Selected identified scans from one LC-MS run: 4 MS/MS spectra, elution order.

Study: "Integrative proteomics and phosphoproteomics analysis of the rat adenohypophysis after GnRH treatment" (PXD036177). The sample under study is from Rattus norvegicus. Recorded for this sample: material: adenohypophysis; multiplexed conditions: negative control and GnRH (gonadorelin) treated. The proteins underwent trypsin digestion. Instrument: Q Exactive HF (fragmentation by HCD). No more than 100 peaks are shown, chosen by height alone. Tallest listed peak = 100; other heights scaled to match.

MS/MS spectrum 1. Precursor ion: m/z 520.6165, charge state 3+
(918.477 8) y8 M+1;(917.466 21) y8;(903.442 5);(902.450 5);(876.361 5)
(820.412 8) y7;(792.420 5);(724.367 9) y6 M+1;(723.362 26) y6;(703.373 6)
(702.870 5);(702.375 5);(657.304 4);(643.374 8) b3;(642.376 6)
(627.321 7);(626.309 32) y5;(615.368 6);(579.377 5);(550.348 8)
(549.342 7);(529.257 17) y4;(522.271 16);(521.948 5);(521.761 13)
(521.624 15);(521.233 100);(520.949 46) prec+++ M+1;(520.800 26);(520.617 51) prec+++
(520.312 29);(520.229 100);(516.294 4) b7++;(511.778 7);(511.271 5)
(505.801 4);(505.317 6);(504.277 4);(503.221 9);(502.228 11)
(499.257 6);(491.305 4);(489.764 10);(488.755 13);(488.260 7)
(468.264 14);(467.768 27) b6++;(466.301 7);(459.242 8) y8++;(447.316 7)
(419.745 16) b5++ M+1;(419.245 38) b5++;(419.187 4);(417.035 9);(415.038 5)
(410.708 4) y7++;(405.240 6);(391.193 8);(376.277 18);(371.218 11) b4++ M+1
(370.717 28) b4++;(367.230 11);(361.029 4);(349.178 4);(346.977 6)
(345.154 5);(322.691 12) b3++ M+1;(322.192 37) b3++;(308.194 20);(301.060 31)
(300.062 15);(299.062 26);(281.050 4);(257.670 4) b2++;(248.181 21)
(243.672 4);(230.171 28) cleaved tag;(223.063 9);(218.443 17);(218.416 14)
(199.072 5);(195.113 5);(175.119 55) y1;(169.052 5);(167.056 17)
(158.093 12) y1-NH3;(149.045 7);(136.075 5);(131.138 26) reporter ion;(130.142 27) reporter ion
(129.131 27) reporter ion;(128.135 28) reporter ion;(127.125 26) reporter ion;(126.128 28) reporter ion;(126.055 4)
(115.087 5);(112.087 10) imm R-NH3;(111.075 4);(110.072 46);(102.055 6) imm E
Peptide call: [TMT6plex]-RQEPPPPPPC[Carbamidomethyl]R
ID confidence: confident, 99%
Alternative assignments: none found
PTMs: a TMT 6/10/11-plex tag on the N-terminus and carbamidomethylation on C10

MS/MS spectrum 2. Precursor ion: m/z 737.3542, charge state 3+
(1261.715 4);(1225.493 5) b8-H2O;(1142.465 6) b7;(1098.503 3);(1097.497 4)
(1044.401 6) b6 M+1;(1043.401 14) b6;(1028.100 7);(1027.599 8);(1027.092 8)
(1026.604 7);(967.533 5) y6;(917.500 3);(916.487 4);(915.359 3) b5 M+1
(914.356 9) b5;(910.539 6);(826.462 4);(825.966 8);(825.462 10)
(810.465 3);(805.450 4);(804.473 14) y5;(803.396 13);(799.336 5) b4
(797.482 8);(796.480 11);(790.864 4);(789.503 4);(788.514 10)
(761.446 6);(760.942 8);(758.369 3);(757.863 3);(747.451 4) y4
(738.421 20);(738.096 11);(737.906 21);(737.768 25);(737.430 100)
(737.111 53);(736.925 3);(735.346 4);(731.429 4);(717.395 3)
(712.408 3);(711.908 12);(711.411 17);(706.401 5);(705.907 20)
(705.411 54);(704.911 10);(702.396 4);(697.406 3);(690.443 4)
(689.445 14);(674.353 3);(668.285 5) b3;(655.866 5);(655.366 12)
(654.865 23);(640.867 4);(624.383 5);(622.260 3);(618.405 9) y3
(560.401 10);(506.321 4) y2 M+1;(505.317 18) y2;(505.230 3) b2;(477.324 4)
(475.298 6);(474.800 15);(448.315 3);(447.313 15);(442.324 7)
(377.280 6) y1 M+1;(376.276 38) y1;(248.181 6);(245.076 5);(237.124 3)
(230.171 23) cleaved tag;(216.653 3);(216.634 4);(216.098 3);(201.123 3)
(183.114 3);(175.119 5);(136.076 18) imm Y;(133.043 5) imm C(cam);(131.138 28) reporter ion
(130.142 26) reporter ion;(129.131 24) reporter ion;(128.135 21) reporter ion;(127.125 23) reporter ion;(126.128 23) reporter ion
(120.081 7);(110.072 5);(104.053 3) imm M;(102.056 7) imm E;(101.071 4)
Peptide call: [TMT6plex]-C[Carbamidomethyl]DYMDEVTYGELEK[TMT6plex]
ID confidence: confident, 99%
Alternative assignments: none found
PTMs: a TMT 6/10/11-plex tag on the N-terminus, carbamidomethylation on C1 and a TMT 6/10/11-plex tag on K14 | Source protein: Heterogeneous nuclear ribonucleoprotein U-like protein 2 (Hnrnpul2, A6HZV0) | Protein positions: 613-626 | Species: Rattus norvegicus

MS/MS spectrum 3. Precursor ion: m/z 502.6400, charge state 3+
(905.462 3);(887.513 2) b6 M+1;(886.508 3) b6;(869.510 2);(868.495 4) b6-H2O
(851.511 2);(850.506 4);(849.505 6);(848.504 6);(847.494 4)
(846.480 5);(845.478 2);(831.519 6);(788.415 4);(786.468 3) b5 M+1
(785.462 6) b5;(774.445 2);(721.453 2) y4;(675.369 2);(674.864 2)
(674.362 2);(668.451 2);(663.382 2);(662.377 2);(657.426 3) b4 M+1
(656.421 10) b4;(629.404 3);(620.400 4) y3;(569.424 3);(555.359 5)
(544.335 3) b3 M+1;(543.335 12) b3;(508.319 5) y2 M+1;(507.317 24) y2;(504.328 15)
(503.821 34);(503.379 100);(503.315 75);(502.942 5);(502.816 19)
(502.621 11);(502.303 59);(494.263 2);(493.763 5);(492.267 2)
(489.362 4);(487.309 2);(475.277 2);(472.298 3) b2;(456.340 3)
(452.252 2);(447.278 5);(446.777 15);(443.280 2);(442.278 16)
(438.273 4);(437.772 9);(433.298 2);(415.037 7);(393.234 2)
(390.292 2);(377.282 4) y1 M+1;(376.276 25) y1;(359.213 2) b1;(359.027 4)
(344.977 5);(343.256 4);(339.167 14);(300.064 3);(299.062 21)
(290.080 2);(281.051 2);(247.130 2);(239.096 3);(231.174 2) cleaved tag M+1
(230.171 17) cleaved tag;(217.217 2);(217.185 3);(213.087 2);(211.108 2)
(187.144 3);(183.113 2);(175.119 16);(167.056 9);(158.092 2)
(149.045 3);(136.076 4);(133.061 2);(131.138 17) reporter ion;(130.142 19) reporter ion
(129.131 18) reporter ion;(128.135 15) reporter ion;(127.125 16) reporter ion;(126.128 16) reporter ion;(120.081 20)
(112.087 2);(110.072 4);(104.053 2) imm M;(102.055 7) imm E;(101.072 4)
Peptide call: [TMT6plex]-ELALETLMK[TMT6plex]
ID confidence: confident, 99%
Alternative assignments: none found
PTMs: a TMT 6/10/11-plex tag on the N-terminus and a TMT 6/10/11-plex tag on K9 | Source protein: Nucleolar complex protein 4 homolog (Noc4l, Q5I0I8) | Protein positions: 116-124 | Species: Rattus norvegicus

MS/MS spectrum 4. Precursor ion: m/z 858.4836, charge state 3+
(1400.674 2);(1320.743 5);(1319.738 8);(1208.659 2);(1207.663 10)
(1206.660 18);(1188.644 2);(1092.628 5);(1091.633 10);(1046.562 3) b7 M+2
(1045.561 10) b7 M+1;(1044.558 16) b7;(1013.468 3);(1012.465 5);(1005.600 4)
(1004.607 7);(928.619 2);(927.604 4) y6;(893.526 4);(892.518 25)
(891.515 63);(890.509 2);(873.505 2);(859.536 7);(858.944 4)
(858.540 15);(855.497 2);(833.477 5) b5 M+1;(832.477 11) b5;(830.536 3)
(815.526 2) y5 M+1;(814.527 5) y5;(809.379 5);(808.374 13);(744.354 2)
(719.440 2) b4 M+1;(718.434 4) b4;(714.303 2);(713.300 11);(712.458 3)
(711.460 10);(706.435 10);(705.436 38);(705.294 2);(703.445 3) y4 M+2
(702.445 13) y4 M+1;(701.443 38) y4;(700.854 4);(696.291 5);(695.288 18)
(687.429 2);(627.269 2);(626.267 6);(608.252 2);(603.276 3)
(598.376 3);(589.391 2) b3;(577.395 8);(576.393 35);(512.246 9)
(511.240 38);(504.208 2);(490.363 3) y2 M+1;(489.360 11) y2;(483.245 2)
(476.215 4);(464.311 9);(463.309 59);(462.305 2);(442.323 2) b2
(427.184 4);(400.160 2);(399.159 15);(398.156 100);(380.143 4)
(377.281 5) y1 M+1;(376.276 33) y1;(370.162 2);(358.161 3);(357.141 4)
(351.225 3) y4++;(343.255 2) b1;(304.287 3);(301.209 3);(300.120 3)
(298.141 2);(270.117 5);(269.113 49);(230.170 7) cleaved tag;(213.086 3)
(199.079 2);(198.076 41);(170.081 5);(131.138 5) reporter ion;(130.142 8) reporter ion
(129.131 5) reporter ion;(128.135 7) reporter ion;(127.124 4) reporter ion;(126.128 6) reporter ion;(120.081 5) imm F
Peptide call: [TMT6plex]-IVFENPDPSDGFVLIPDLK[TMT6plex]
ID confidence: confident, 99%
Alternative assignments: none found
PTMs: a TMT 6/10/11-plex tag on the N-terminus and a TMT 6/10/11-plex tag on K19